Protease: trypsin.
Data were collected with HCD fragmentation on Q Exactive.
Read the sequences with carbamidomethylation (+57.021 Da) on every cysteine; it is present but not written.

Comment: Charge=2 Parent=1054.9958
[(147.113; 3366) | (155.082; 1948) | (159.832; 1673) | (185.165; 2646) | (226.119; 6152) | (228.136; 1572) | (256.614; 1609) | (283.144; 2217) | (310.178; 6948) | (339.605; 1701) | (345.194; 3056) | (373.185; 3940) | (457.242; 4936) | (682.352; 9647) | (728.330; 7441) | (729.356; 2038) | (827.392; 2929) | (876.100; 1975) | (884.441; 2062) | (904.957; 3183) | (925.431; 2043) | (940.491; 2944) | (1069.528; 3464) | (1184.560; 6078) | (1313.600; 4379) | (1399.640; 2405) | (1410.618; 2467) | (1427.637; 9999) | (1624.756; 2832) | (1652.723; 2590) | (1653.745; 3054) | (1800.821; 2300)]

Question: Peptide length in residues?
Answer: 19 residues in total.

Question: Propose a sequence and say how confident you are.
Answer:
1. NADGRVDVLEDENPGAFYK	firm, 99%

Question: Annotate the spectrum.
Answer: y1+ at 147.113, internal PG at 155.082, internal PGA at 226.119, y2+ at 310.178, internal PGAF at 373.185, y3+ at 457.242, y6+ at 682.352, b7+ at 728.330, b8+ at 827.392, y16++ at 904.957, y8+ at 925.431, b9+ at 940.491, b10+ at 1069.528, b11+ at 1184.560, b12+ at 1313.600, a13+ at 1399.640, b13-NH3+ at 1410.618, b13+ at 1427.637, a16+ at 1624.756, b16+ at 1652.723

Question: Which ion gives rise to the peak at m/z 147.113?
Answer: The ion observed at m/z 147.113 is y1+. It represents the last residue (K), charge 1+.

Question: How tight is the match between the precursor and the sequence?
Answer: The mass error is -1.9 ppm, as the calculated m/z is 1054.9978.